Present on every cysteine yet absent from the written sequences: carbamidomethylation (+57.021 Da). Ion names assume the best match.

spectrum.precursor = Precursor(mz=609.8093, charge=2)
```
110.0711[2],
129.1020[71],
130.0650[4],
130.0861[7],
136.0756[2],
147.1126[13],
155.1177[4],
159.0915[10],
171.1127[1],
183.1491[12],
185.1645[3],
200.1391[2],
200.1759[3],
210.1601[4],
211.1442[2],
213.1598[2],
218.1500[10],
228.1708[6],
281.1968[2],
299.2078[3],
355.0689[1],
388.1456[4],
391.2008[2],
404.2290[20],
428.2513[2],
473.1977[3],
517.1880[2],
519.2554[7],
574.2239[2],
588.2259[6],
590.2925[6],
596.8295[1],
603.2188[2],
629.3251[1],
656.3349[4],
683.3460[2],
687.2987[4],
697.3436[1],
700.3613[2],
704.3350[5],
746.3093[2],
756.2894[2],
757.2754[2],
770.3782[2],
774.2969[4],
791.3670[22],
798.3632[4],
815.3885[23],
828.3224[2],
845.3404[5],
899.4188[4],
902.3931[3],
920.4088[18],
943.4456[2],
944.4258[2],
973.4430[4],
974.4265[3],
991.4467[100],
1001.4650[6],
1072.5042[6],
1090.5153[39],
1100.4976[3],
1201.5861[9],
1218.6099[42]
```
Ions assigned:
y1	147.1126
y2	218.1500
y3	404.2290
y4	519.2554
y5	590.2925
y6	704.3350
y7	791.3670
y8	920.4088
y9	991.4467
y10	1090.5153
b2	228.1708
b3	299.2078
b4	428.2513
b6	629.3251
b7	700.3613
b8	815.3885
b9	1001.4650
b10	1072.5042
y1-H2O	129.1020
y1-NH3	130.0861
y2-H2O	200.1391
y8-H2O	902.3931
y9-H2O	973.4430
y9-NH3	974.4265
b2-H2O	210.1601
b2-NH3	211.1442
b3-H2O	281.1968
b8-NH3	798.3632
a2	200.1759
precursor	1218.6099
internal VA	171.1127
internal SNAD	388.1456
imm W	159.0915
Assignment: KVAESNADWAK (99%)
PTMs: none | Error: -0.0 ppm | Measured neutral mass: 1217.604 Da | Order taken from the database: none

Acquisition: Digestion was done with trypsin. Recorded on Orbitrap Exploris 480.